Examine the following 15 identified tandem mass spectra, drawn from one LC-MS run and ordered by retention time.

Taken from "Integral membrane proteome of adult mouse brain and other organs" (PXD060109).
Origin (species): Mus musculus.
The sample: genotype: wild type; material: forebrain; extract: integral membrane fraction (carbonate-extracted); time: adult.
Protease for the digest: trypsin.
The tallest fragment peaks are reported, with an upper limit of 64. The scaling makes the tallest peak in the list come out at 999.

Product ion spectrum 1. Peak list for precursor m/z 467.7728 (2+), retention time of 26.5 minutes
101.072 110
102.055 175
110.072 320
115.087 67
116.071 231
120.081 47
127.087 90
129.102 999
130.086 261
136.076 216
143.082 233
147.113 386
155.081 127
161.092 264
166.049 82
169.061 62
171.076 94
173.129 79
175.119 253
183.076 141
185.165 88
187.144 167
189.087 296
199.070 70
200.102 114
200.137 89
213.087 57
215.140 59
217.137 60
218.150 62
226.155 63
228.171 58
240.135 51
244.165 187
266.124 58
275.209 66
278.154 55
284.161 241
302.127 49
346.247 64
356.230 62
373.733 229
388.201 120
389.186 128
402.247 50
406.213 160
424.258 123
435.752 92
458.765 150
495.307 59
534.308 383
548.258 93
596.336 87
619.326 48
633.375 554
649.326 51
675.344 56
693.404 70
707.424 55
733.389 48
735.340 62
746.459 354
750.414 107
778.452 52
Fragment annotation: 129.10 -> y1-18 | 633.38 -> y5 | 147.11 -> y1 | 534.31 -> y4 | 746.46 -> y6 | 189.09 -> b2 | 161.09 -> a2 | 130.09 -> y1-17 | 284.16 -> b3-18 | 373.73 -> y6^2 | 406.21 -> y3 | 458.77 -> precursor-18^2 | 389.19 -> y3-17 | 424.26 -> y7^2 | 388.20 -> y3-18 | 101.07 -> immonium Q | 171.08 -> b2-18 | 356.23 -> int. VKQ | 278.15 -> y2
Peptide: STIVKQMK
Estimated confidence: very high
Error: -0.7 ppm

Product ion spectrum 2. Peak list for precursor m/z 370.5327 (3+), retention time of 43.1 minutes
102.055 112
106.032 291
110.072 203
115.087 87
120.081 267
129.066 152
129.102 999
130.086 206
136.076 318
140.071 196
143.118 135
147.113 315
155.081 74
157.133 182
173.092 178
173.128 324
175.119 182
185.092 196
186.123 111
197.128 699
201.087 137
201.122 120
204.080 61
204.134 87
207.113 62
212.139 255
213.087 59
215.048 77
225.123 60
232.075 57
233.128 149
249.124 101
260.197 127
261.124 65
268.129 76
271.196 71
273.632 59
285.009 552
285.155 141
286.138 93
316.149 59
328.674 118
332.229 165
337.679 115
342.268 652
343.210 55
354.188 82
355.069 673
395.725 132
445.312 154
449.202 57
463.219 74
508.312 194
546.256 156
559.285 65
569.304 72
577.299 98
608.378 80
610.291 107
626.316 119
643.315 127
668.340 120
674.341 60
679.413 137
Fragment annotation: 129.10 -> y1-18 | 136.08 -> immonium Y | 147.11 -> y1 | 130.09 -> y1-17 | 332.23 -> y3 | 445.31 -> y4 | 679.41 -> y6 | 395.73 -> y7-18^2 | 102.06 -> a1 | 608.38 -> y5 | 213.09 -> b2-18
Peptide: ETAEAYLGKK
Estimated confidence: high
Error: -0.2 ppm

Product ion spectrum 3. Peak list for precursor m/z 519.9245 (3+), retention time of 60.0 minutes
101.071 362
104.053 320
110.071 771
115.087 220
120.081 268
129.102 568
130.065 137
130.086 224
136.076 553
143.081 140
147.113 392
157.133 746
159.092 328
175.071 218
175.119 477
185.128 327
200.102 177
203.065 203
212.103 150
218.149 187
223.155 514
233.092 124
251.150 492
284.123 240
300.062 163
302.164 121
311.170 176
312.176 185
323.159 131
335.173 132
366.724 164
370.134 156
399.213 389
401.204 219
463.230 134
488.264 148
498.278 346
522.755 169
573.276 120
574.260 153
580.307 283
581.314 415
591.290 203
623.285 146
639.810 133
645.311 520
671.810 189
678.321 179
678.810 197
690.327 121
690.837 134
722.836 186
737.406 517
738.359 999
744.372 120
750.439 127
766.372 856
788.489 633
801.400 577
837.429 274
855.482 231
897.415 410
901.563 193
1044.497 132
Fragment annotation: 110.07 -> immonium H | 157.13 -> a2 | 801.40 -> y7 | 645.31 -> y5 | 737.41 -> y7-64 | 175.12 -> y1 | 581.31 -> y5-64 | 399.21 -> y3 | 101.07 -> immonium Q | 498.28 -> y4 | 159.09 -> immonium W | 185.13 -> b2 | 104.05 -> immonium M | 401.20 -> y7^2 | 591.29 -> y11-64^2 | 678.81 -> y12-17^2 | 722.84 -> y13^2 | 312.18 -> y2 | 678.32 -> y12-18^2 | 522.76 -> y9^2 | 623.29 -> y11^2 | 690.84 -> y13-64^2 | 1044.50 -> y9 | 323.16 -> y5^2 | 744.37 -> y6
Peptide: LAQSNGWGVM(+15.99)VSHR
Estimated confidence: very high
Error: -0.1 ppm

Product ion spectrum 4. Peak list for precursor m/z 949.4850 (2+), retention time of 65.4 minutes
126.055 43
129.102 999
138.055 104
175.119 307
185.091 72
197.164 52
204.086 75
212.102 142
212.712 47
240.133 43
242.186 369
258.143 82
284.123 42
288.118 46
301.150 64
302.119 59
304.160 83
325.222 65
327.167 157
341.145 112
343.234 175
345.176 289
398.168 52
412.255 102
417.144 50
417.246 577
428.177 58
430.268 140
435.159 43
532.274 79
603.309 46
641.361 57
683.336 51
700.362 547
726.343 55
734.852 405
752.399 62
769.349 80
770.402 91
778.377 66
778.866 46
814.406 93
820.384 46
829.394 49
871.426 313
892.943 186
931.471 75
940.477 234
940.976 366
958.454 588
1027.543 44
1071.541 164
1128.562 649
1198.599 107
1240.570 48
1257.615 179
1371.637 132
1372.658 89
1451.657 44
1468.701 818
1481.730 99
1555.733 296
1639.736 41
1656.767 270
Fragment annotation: 1468.70 -> y14 | 1128.56 -> y11 | 958.45 -> y9 | 417.25 -> y3 | 700.36 -> y6 | 734.85 -> y14^2 | 242.19 -> b2 | 940.98 -> precursor-17^2 | 871.43 -> y8 | 175.12 -> y1 | 1555.73 -> y15 | 1656.77 -> y16 | 940.48 -> precursor-18^2 | 892.94 -> y17^2 | 1257.62 -> y12 | 343.23 -> b3 | 1071.54 -> y10 | 212.10 -> int. PN | 430.27 -> b4 | 1371.64 -> y13 | 341.15 -> int. PNE | 1198.60 -> b12 | 412.26 -> b4-18 | 1481.73 -> b15 | 814.41 -> y7 | 770.40 -> b7 | 304.16 -> y2 | 258.14 -> int. GLS | 532.27 -> y4 | 185.09 -> int. SP | 778.38 -> y15^2 | 325.22 -> b3-18 | 752.40 -> b7-18 | 428.18 -> int. SPNE | 641.36 -> b6 | 726.34 -> y14-17^2 | 398.17 -> int. PNEG | 683.34 -> y6-17 | 1240.57 -> y12-17 | 820.38 -> y16-17^2 | 603.31 -> y5 | 1027.54 -> b10 | 240.13 -> int. GLS-18 | 284.12 -> int. PAD
Peptide: LKTSPNEGLSGNPADLER
Estimated confidence: very high
Error: +0.7 ppm

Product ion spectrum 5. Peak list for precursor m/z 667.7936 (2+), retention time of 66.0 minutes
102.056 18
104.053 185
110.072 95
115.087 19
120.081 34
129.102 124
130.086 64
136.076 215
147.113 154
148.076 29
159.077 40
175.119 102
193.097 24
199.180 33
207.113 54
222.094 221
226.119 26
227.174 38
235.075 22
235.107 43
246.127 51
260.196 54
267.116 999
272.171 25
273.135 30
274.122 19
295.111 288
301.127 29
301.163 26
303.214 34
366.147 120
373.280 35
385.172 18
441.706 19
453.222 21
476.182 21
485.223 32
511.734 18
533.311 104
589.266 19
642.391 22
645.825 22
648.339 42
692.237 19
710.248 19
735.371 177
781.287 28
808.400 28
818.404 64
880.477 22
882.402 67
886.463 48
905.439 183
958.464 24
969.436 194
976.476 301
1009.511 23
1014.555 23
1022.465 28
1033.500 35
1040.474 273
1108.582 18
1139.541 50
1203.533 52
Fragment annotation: 267.12 -> a2 | 976.48 -> y9-64 | 295.11 -> b2 | 1040.47 -> y9 | 136.08 -> immonium Y | 969.44 -> y8 | 104.05 -> immonium M | 905.44 -> y8-64 | 735.37 -> y6 | 147.11 -> y1 | 129.10 -> y1-18 | 366.15 -> b3 | 533.31 -> y4 | 882.40 -> y7 | 130.09 -> y1-17 | 818.40 -> y7-64 | 207.11 -> int. YA-28 | 260.20 -> y2 | 1203.53 -> y10 | 246.13 -> int. C(+57.02)L-28 | 1139.54 -> y10-64 | 235.11 -> int. YA | 648.34 -> y5 | 159.08 -> int. AS | 227.17 -> int. LI | 373.28 -> y3 | 199.18 -> int. LI-28 | 485.22 -> y8^2 | 1022.47 -> y9-18 | 235.08 -> int. SM(+15.99) | 453.22 -> y8-64^2 | 476.18 -> int. SDC(+57.02)L | 274.12 -> int. C(+57.02)L | 441.71 -> y7^2 | 511.73 -> y9-18^2
Peptide: MYASM(+15.99)SDC(+57.02)LIK
Estimated confidence: very high
Error: +0.8 ppm

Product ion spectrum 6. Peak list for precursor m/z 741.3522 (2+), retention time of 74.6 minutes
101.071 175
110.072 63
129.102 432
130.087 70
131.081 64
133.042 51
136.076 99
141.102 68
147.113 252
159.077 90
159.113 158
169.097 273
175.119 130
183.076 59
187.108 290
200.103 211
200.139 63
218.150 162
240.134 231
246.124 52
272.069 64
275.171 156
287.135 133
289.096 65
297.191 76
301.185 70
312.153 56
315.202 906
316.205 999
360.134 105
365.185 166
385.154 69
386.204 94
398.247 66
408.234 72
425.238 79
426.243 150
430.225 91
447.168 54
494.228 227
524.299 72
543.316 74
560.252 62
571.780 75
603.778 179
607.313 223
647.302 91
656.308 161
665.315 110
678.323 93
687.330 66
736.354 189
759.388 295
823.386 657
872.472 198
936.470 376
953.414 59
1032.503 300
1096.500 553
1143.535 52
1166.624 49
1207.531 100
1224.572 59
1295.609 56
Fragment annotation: 823.39 -> y7 | 1096.50 -> y9 | 129.10 -> y1-18 | 936.47 -> y8 | 1032.50 -> y9-64 | 759.39 -> y7-64 | 187.11 -> b2 | 169.10 -> b2-18 | 147.11 -> y1 | 240.13 -> b3-18 | 494.23 -> y4 | 607.31 -> y5 | 872.47 -> y8-64 | 736.35 -> y6 | 603.78 -> y10-18^2 | 101.07 -> immonium Q | 365.19 -> y3 | 218.15 -> y2 | 159.11 -> a2 | 287.14 -> int. SAQ | 360.13 -> int. AQC(+57.02) | 1207.53 -> y10-17 | 386.20 -> b4 | 543.32 -> y5-64 | 301.19 -> y3-64 | 130.09 -> y1-17 | 200.14 -> y2-18 | 447.17 -> int. SAQC(+57.02) | 133.04 -> immonium C(cam)
Peptide: VSAQC(+57.02)LSEIEM(+15.99)AK
Estimated confidence: very high
Error: -0.2 ppm

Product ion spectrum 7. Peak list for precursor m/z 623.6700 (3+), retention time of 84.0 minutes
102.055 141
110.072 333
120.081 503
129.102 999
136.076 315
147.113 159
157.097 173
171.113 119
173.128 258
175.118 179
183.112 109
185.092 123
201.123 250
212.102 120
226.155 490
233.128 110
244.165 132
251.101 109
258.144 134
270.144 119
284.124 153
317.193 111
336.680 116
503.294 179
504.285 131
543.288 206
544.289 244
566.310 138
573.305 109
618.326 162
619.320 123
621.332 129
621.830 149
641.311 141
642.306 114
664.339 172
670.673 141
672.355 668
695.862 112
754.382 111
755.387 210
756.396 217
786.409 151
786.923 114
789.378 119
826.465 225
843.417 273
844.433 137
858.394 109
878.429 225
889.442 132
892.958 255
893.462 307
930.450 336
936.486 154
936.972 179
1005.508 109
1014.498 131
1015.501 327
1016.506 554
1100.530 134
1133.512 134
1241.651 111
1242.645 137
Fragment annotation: 129.10 -> y1-18 | 672.36 -> y6 | 930.45 -> y9 | 843.42 -> y8 | 826.47 -> b8 | 147.11 -> y1 | 102.06 -> immonium E | 258.14 -> y2-18 | 336.68 -> y6^2
Peptide: LKTSPIEGLSGNPADLEK
Estimated confidence: high
Error: -0.5 ppm
Probably co-isolated: LSDYFPKPYPNPEAAR (3+, m/z 622.31): 175.12 -> y1 | 201.12 -> b2 | 317.19 -> y3 | 543.29 -> y5 | 754.38 -> y7 | 1014.50 -> y9

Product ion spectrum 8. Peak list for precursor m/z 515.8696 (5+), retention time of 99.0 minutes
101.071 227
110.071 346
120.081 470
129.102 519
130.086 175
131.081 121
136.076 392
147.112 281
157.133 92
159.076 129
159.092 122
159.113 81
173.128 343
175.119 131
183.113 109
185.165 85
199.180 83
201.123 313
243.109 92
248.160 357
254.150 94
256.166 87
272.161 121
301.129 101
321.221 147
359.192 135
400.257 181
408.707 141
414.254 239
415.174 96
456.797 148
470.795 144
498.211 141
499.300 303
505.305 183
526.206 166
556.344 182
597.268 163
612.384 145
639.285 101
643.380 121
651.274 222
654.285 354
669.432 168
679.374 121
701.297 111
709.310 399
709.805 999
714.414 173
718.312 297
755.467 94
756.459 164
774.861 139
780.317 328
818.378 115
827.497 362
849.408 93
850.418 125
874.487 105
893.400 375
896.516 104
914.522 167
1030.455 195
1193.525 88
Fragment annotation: 709.81 -> y11-17^2 | 129.10 -> b2^2 | 709.31 -> y11-18^2 | 136.08 -> immonium Y | 893.40 -> y7 | 827.50 -> b8 | 248.16 -> y2 | 654.29 -> y10^2 | 110.07 -> immonium H | 173.13 -> int. LS-28 | 780.32 -> y6 | 201.12 -> int. LS | 718.31 -> y11^2 | 147.11 -> y1 | 414.25 -> b8^2 | 101.07 -> immonium Q | 651.27 -> y5 | 1030.46 -> y8 | 505.31 -> b10-18^2 | 556.34 -> b5 | 130.09 -> y1-17 | 669.43 -> b6 | 756.46 -> b7 | 597.27 -> y9^2 | 470.80 -> b9^2 | 774.86 -> y12^2 | 359.19 -> y3-18 | 159.08 -> int. SA | 131.08 -> int. SA-28 | 272.16 -> int. LSA | 818.38 -> y13^2 | 183.11 -> int. LS-18 | 301.13 -> int. YH | 415.17 -> int. NYH | 254.15 -> int. LSA-18 | 243.11 -> int. QN | 1193.53 -> y9
Peptide: KKDALLSALSIQNYHLEC(+57.02)NETK
Estimated confidence: very high
Error: +0.2 ppm

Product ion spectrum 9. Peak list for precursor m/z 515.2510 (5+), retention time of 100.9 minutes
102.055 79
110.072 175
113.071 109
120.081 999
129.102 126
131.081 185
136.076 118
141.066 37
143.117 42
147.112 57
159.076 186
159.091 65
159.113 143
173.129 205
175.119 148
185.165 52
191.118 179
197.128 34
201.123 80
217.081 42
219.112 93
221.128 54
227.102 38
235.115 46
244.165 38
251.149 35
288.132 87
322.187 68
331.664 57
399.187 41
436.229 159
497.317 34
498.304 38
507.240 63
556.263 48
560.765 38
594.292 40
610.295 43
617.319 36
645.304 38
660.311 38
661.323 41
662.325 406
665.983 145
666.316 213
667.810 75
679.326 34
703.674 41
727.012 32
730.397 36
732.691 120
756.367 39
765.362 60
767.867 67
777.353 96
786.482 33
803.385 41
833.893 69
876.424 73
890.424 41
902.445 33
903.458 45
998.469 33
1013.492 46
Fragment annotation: 120.08 -> immonium F | 662.33 -> y5 | 666.32 -> y16^3 M+1 | 173.13 -> int. SL-28 | 159.08 -> b2 | 131.08 -> a2 | 191.12 -> int. FA-28 | 110.07 -> immonium H | 436.23 -> y3 | 175.12 -> y1 | 665.98 -> y16^3 | 732.69 -> y18^3 | 777.35 -> y6 | 219.11 -> int. FA | 288.13 -> b3-18 | 201.12 -> int. SL | 102.06 -> immonium E | 876.42 -> y7 | 833.89 -> y13^2 | 322.19 -> y2 | 507.24 -> y8^2 | 765.36 -> y12^2 | 331.66 -> y5^2 | 556.26 -> y13^3 | 217.08 -> int. SE | 703.67 -> y17^3 | 890.42 -> y14^2 | 756.37 -> y19^3 | 645.30 -> y5-17 | 227.10 -> int. PE | 141.07 -> b2-18 | 251.15 -> int. LH | 998.47 -> y16^2
Peptide: GTFASLSELHC(+57.02)DKLHVDPENFR
Estimated confidence: very high
Error: +0.4 ppm

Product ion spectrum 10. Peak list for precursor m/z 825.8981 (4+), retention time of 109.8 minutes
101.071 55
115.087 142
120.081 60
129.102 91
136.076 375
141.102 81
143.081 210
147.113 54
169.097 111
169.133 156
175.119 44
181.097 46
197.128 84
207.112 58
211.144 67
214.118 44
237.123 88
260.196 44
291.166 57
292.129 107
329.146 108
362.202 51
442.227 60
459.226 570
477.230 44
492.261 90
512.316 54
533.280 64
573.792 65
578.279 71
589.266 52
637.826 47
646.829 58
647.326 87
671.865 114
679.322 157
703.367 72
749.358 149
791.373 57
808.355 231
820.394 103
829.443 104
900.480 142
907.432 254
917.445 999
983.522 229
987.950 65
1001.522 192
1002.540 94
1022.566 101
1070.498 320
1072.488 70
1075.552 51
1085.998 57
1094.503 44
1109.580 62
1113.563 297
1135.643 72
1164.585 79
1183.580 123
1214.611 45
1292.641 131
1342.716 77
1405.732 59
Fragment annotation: 917.45 -> y8 | 459.23 -> y8^2 | 136.08 -> immonium Y | 1113.56 -> y10 | 143.08 -> b2 | 169.13 -> int. PV-28 | 749.36 -> y6 | 115.09 -> a2 | 169.10 -> int. PA | 329.15 -> b4 | 820.39 -> y7 | 197.13 -> int. PV | 141.10 -> int. PA-28 | 211.14 -> int. PL | 533.28 -> y4 | 442.23 -> b5 | 120.08 -> immonium F | 1086.00 -> b20-17^2 | 589.27 -> b6 | 1214.61 -> y11 | 214.12 -> b3 | 175.12 -> y1 | 1094.50 -> b20^2
Peptide: AAADLM(+15.99)AYC(+57.02)EAHAKEDPLLTPVPASENPFR
Estimated confidence: high
Error: +1.3 ppm
Probably co-isolated: TLDRETIATYQLYVETTDASGK (3+, m/z 825.75): 147.11 -> y1 | 291.17 -> y3 | 362.20 -> y4 | 477.23 -> y5 | 578.28 -> y6 | 679.32 -> y7 | 829.44 -> b7 | 900.48 -> b8 | 907.43 -> y9 | 1001.52 -> b9 | 1070.50 -> y10 | 1164.59 -> b10 | 1183.58 -> y11 | 1292.64 -> b11 | 1405.73 -> b12

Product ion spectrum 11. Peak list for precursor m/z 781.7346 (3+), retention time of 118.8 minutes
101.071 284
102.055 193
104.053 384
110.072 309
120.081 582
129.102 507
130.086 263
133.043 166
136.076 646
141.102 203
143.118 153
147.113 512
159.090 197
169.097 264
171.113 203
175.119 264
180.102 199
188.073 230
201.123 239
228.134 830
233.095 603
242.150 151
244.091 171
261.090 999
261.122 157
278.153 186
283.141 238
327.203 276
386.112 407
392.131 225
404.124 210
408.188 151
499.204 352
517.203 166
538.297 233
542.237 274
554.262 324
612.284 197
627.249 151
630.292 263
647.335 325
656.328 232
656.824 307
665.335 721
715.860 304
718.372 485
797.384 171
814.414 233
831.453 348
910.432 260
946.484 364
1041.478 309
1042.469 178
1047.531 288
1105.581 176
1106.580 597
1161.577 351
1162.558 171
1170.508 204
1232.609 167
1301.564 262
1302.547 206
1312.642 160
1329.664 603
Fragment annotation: 665.34 -> y13^2 | 1329.66 -> y13 | 147.11 -> y1 | 129.10 -> y1-18 | 718.37 -> y7 | 386.11 -> b3-18 | 946.48 -> y9 | 1161.58 -> y11 | 831.45 -> y8 | 647.34 -> y6 | 656.82 -> y13-17^2 | 715.86 -> y14^2 | 1047.53 -> y10 | 630.29 -> b5 | 130.09 -> y1-17 | 283.14 -> int. PAN | 814.41 -> b7 | 656.33 -> y13-18^2 | 404.12 -> b3 | 612.28 -> b5-18 | 102.06 -> a1 | 797.38 -> b7-17 | 244.09 -> b2 | 1232.61 -> y12 | 133.04 -> immonium C(cam) | 517.20 -> b4 | 1312.64 -> y13-17
Peptide: ENC(+57.02)LILAVTPANTDLANSDALK
Estimated confidence: very high
Error: +1.4 ppm

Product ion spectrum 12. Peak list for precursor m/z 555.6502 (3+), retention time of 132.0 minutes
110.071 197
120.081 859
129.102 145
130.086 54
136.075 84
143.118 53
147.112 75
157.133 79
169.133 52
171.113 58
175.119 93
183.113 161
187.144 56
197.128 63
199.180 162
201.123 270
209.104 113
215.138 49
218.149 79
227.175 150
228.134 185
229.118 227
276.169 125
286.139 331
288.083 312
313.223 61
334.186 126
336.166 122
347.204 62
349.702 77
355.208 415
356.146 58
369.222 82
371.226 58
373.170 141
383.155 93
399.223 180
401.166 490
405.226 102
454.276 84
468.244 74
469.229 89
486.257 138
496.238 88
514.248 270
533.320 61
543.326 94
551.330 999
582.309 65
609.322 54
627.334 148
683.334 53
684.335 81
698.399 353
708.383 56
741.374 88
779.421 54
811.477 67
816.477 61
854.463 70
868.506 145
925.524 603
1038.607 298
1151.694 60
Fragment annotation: 551.33 -> y5 | 120.08 -> immonium F | 925.52 -> y9 | 401.17 -> b4 | 355.21 -> y3 | 698.40 -> y6 | 286.14 -> b3 | 288.08 -> int. DGD | 1038.61 -> y10 | 514.25 -> b5 | 201.12 -> a2 | 229.12 -> b2 | 110.07 -> immonium H | 228.13 -> int. LGG | 399.22 -> int. GDII | 199.18 -> int. II-28 | 227.18 -> int. II | 627.33 -> b6 | 129.10 -> y1-18 | 868.51 -> y8 | 373.17 -> a4 | 486.26 -> a5 | 334.19 -> int. PVH | 276.17 -> y5^2 | 209.10 -> int. HA | 405.23 -> int. PVHA | 383.16 -> b4-18 | 496.24 -> b5-18 | 454.28 -> y4 | 218.15 -> y2 | 349.70 -> y6^2 | 147.11 -> y1 | 854.46 -> b9 | 811.48 -> y7 | 197.13 -> int. PV | 1151.69 -> y11 | 171.11 -> int. LG | 609.32 -> b6-18 | 130.09 -> y1-17 | 779.42 -> b8-18 | 143.12 -> int. LG-28 | 169.13 -> int. PV-28
Peptide: LDGDIILGGLFPVHAK
Estimated confidence: very high
Error: -0.6 ppm

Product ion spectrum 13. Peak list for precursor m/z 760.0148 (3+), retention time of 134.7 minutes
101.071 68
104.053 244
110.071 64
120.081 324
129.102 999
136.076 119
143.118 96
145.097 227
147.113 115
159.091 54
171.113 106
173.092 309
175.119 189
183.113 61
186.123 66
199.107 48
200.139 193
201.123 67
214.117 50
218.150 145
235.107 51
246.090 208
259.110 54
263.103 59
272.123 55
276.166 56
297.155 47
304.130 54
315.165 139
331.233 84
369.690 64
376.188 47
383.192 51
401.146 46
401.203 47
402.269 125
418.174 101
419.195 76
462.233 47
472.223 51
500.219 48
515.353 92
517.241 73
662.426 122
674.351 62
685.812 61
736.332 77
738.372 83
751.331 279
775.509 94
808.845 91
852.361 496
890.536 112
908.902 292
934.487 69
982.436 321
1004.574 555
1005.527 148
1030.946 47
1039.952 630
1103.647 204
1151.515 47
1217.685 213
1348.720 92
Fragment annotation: 1039.95 -> y17^2 | 852.36 -> y14^2 | 120.08 -> immonium F | 982.44 -> y16^2 | 908.90 -> y15^2 | 751.33 -> y12^2 | 104.05 -> immonium M | 200.14 -> b2 | 175.12 -> y1 | 315.17 -> b3 | 418.17 -> y3-17 | 808.85 -> y13^2 | 738.37 -> y5 | 736.33 -> y18^3 | 201.12 -> int. LS | 369.69 -> y5^2 | 685.81 -> y11^2 | 183.11 -> b2-17 | 263.10 -> int. DF | 235.11 -> int. DF-28 | 1030.95 -> y17-18^2 | 462.23 -> b4 | 376.19 -> int. DFL | 297.16 -> b3-18 | 1151.52 -> y9-17
Peptide: AKDFLSDMAMSEVDRFMER
Estimated confidence: very high
Error: -0.1 ppm
Probably co-isolated: TAMNVNDLFLAIAK (2+, m/z 760.91): 147.11 -> y1 | 173.09 -> b2 | 218.15 -> y2 | 304.13 -> b3 | 331.23 -> y3 | 402.27 -> y4 | 515.35 -> y5 | 517.24 -> b5 | 662.43 -> y6 | 775.51 -> y7 | 890.54 -> y8 | 1004.57 -> y9 | 1103.65 -> y10 | 1217.69 -> y11 | 1348.72 -> y12

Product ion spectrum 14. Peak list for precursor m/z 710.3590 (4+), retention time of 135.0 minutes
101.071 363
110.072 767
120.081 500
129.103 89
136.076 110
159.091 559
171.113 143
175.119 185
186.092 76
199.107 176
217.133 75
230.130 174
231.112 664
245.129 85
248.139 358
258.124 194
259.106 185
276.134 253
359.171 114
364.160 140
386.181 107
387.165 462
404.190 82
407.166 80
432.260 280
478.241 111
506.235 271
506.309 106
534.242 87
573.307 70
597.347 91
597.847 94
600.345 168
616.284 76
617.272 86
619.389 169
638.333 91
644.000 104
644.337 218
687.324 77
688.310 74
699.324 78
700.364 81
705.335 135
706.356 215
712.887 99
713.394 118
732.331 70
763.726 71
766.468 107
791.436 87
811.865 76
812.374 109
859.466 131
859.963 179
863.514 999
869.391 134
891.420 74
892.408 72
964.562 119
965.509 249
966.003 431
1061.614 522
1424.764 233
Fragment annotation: 863.51 -> y7 | 110.07 -> immonium H | 159.09 -> immonium W | 1061.61 -> y9 | 120.08 -> immonium F | 387.17 -> b3-17 | 966.00 -> y17^2 M+1 | 101.07 -> a1 | 248.14 -> a2 | 432.26 -> y7^2 | 506.24 -> int. PDHGV | 276.13 -> b2 | 965.51 -> y17^2 | 1424.76 -> y12 | 644.34 -> y17^3 M+1 | 258.12 -> b2-18 | 175.12 -> y1 | 259.11 -> b2-17 | 859.96 -> y15^2 M+1 | 199.11 -> int. PT | 619.39 -> y5 | 171.11 -> int. PT-28 | 364.16 -> int. PEH | 705.34 -> b6-18 | 859.47 -> y15^2 | 964.56 -> y8 | 713.39 -> y12^2 M+1 | 359.17 -> int. TAW | 812.37 -> b14-17^2 | 766.47 -> y6 | 386.18 -> b3-18 | 506.31 -> y4 | 644.00 -> y17^3 | 712.89 -> y12^2 | 534.24 -> b4-17 | 245.13 -> int. PF | 404.19 -> b3 | 407.17 -> int. PDHG | 699.32 -> b12-17^2 | 811.87 -> b14-18^2 | 217.13 -> int. PF-28 | 891.42 -> b7-18 | 892.41 -> b7-17 | 573.31 -> y15^3
Peptide: QFQFTAWPDHGVPEHPTPFLAFLR
Estimated confidence: very high
Error: -0.3 ppm

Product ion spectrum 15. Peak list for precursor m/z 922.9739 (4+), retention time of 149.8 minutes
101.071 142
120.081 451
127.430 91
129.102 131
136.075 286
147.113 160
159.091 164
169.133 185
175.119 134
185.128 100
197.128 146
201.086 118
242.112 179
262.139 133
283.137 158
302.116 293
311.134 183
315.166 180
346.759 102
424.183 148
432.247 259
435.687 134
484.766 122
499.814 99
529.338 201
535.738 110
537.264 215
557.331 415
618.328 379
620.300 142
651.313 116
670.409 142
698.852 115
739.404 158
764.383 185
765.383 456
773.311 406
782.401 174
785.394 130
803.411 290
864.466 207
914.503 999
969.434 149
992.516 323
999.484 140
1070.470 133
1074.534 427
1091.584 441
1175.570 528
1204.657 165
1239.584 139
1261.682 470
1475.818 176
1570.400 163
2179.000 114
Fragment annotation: 1261.68 -> y11 | 765.38 -> y6 | 120.08 -> immonium F | 1091.58 -> y9 | 618.33 -> y5 | 992.52 -> y8 | 432.25 -> y4 | 864.47 -> y7 | 315.17 -> int. GAVS | 1475.82 -> y13 | 782.40 -> b9-18 | 1204.66 -> y10 | 159.09 -> immonium W | 147.11 -> y1 | 424.18 -> int. PPGGD | 101.07 -> immonium Q | 262.14 -> y2 | 129.10 -> y1-18
Peptide: EGSVSIVGAVSPPGGDFSDPVTSATLGIVQVFWGLDK
Estimated confidence: high
Error: -0.2 ppm